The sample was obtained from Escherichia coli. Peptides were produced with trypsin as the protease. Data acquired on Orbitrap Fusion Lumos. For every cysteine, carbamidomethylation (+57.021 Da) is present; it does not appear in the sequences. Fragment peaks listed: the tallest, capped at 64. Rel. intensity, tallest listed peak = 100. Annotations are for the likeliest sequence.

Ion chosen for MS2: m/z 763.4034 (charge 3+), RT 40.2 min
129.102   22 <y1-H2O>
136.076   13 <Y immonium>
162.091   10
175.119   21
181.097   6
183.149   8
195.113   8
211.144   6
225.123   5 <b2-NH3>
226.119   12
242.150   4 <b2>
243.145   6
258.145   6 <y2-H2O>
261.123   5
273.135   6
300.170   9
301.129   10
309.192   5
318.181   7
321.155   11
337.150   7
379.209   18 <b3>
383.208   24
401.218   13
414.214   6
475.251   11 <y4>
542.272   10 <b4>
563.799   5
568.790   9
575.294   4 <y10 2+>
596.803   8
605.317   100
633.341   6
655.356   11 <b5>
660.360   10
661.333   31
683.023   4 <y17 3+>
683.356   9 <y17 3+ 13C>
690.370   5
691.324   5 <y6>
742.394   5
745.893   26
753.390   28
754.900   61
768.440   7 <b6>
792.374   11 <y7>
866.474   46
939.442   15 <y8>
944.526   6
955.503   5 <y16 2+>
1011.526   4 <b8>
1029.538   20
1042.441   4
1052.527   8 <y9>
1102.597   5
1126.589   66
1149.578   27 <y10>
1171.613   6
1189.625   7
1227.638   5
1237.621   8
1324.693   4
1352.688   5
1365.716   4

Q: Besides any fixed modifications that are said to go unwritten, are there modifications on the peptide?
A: No modification to report.

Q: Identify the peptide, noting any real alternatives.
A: {"LQHYLIENKPLFTTDAQEK": 0.99}